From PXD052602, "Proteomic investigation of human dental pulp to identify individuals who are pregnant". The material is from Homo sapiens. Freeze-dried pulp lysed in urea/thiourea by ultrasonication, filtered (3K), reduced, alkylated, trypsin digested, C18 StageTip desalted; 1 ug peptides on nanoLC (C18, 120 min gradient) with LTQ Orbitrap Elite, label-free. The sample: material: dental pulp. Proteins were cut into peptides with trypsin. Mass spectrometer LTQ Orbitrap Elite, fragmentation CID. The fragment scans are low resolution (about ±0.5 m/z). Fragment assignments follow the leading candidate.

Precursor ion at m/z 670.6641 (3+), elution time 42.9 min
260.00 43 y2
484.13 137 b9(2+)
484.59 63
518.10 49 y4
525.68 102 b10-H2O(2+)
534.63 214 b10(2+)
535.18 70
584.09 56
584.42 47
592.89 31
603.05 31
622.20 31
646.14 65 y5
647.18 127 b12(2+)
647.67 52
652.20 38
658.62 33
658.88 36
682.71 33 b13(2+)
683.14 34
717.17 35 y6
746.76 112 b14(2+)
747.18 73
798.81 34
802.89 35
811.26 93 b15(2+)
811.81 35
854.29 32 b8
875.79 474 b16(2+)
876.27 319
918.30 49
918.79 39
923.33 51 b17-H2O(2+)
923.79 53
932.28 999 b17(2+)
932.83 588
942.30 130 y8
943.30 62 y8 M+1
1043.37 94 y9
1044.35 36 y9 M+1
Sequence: VHSESDKAITPQAQEELQ (0.99)
Mods: none; Formula: C84H136N24O33; Monoisotopic mass: 2008.9702 Da; Intensity explained: 62%; Backbone bonds with an ion: 9 of 17; Organism: Homo sapiens; Neutral mass: 2008.970 Da; Termini: one end was not made by the enzyme